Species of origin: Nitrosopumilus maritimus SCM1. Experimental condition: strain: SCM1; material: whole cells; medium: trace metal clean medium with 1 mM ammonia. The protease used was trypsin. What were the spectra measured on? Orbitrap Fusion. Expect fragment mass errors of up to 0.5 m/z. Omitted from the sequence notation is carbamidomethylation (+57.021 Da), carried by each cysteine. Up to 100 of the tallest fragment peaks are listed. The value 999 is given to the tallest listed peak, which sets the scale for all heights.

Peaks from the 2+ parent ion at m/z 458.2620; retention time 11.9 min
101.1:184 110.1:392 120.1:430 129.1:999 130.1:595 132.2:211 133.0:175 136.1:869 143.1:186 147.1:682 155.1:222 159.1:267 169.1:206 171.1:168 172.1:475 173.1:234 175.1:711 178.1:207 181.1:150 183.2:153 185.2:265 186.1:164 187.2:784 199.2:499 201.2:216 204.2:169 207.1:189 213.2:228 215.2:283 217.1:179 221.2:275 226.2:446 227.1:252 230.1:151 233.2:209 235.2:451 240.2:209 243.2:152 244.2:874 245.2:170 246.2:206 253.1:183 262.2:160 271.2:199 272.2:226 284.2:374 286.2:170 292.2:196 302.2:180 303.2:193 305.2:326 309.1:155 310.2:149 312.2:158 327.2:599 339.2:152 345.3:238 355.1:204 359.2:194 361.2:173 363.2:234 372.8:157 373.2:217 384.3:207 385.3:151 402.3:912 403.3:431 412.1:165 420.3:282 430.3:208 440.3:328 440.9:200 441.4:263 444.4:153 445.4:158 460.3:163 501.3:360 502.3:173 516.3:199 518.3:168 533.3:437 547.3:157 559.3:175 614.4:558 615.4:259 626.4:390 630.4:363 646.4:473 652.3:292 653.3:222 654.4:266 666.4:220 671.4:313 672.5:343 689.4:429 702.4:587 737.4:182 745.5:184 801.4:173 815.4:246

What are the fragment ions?
y1 +K = 147.1 | y2 +G = 204.2 | y3 +T = 305.2 | y4 +P = 402.3 | y5 +V = 501.3 | y6 +L = 614.4 | b3 +DSV = 302.2 | y1-H2O = 129.1 | b2-H2O = 185.2 | b3-H2O = 284.2 | a2 = 175.1 | y6 13C = 615.4

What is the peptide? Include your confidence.
#1 DSVLVPTGK: 99%

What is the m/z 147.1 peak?
m/z: 147.1 | Ion: y1 | Description: the last residue (K), charge 1+

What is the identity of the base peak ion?
That peak, m/z 129.1, is y1-H2O: the last residue (K), charge 1+ after loss of water.

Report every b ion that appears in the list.
b3.